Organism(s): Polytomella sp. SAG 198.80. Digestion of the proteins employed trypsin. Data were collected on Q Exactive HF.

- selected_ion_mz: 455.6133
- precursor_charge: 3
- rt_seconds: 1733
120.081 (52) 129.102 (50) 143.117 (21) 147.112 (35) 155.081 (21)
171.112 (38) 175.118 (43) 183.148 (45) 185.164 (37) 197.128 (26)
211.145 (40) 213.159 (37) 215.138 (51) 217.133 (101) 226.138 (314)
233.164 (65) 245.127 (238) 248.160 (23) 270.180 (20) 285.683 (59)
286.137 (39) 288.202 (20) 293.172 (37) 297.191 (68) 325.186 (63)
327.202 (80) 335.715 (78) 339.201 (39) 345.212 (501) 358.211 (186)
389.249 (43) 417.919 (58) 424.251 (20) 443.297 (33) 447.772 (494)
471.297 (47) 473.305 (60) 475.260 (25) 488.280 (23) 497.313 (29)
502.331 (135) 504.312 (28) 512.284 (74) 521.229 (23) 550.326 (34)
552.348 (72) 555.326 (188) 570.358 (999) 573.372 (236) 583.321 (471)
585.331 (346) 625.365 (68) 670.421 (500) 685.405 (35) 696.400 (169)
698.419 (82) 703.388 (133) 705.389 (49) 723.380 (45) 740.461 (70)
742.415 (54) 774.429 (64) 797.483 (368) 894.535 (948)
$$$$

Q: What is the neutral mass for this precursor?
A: In daltons, 1363.818, from (m/z − 1.00728) × 3.

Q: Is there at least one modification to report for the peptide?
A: None to report.

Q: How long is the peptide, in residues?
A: 13 amino acid residues.

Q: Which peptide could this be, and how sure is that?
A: LPFIPGAVPKPTK
Conf.: 0.99

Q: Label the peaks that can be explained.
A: y1 +K = 147.112, y2 +T = 248.160, y3 +P = 345.212, y4 +K = 473.305, y5 +P = 570.358, y5++ = 285.683, y7 +AV = 740.461, y8 +G = 797.483, y9 +P = 894.535, y9++ = 447.772, y10++ +I = 504.312, y12+++ +PF = 417.919, b2 +LP = 211.145, b3 +F = 358.211, b4 +I = 471.297, b6 +PG = 625.365, b7 +A = 696.400, y1-H2O = 129.102, y3-H2O = 327.202, y5-H2O = 552.348, a2 = 183.148, a4 = 443.297, internal AV-CO = 143.117, internal PG = 155.081, internal AV = 171.112, internal VP = 197.128, internal PF-CO = 217.133, internal PF = 245.127, internal PGAV = 325.186, internal IPGA = 339.201, internal PKPT = 424.251, internal PFIPG = 512.284, internal PFIPGA = 583.321, imm(F) = 120.081